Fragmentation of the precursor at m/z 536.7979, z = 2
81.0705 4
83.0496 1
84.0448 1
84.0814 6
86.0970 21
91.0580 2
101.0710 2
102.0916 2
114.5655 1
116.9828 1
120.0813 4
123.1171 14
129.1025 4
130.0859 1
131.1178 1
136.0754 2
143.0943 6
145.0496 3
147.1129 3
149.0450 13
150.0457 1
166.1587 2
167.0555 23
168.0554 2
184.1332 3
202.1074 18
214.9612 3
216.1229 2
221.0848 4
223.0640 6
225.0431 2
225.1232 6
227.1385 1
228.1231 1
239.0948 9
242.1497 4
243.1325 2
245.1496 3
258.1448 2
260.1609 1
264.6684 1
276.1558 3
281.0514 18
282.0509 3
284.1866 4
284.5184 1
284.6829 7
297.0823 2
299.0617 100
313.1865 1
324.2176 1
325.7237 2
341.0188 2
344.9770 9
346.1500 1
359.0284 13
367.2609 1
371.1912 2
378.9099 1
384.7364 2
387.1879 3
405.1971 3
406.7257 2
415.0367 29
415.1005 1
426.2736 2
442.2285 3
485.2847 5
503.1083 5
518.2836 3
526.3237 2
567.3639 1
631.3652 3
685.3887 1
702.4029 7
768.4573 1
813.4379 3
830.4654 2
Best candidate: [Acetyl]-SLQALIEEK (prob. 0.99)
Modified residues: acetylation on the N-terminus
Chemical formula: C47H81N11O17
Calculated monoisotopic mass: 1071.5812 Da
Error: +0.1 ppm
Intensity explained: 19%
Backbone bonds with an ion: 7 of 8
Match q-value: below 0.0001
Source protein: BolA-like protein (Esi_0263_0031, D7FU24)
Position in protein: 2-10
Species: Ectocarpus siliculosus
Neutral mass: 1071.581 Da
Peak labels:
147.1129,y1
276.1558,y2
405.1971,y3
518.2836,y4
631.3652,y5
702.4029,y6
830.4654,y7
243.1325,b2
371.1912,b3
442.2285,b4
129.1025,y1-H2O
130.0859,y1-NH3
258.1448,y2-H2O
387.1879,y3-H2O
813.4379,y7-NH3
406.7257,y7-H2O^2
225.1232,b2-H2O
84.0448,immonium E-H2O
84.0814,immonium K-NH3
86.0970,immonium L/I
101.0710,immonium Q

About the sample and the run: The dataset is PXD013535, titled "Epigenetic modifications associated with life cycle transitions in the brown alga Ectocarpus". The sample was sourced from Ectocarpus siliculosus. Experimental condition: strain: Ec32; material: histones from isolated nuclei; extract: acid-extracted histones, SDS-PAGE gel band, protease digest. Digested with trypsin. Mass spectrometer: Q Exactive HF-X. Fragmentation method: HCD.